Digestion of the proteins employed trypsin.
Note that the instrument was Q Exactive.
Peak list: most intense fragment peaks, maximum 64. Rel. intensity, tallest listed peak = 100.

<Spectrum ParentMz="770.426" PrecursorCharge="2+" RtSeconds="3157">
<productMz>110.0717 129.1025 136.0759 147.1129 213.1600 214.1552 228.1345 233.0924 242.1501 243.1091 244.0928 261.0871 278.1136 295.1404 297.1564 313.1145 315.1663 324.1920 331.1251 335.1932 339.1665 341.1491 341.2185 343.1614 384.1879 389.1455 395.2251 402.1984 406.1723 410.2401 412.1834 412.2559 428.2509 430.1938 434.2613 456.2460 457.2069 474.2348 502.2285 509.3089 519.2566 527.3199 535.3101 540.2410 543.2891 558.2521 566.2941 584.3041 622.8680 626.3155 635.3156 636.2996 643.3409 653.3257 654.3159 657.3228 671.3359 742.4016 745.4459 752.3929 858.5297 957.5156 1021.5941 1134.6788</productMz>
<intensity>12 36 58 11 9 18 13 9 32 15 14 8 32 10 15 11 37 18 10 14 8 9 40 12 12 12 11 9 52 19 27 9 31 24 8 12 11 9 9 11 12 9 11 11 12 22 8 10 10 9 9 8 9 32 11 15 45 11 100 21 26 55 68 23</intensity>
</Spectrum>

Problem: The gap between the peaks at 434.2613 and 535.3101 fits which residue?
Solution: Taking the difference yields 101.0488, in agreement with threonine (T), residue mass 101.0477.

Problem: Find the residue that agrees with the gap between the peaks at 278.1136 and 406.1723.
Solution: The residue matching the gap of 128.0587 is glutamine (Q), residue mass 128.0586.

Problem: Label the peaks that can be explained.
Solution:
745.4459,y7
1021.5941,y9
136.0759,imm(Y)
406.1723,b3
129.1025,y1-H2O
278.1136,b2
858.5297,y8
1134.6788,y10
335.1932,y3
519.2566,b4
389.1455,b3-NH3
147.1129,y1
535.3101,y5
622.8680,y11-H2O(2+)
502.2285,b4-NH3
261.0871,b2-NH3
434.2613,y4

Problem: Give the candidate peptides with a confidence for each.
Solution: YNQIYIPLTVSTK (confidence 99%)

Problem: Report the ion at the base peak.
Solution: m/z 745.4459 represents y7, namely the last 7 residues (PLTVSTK), charge 1+.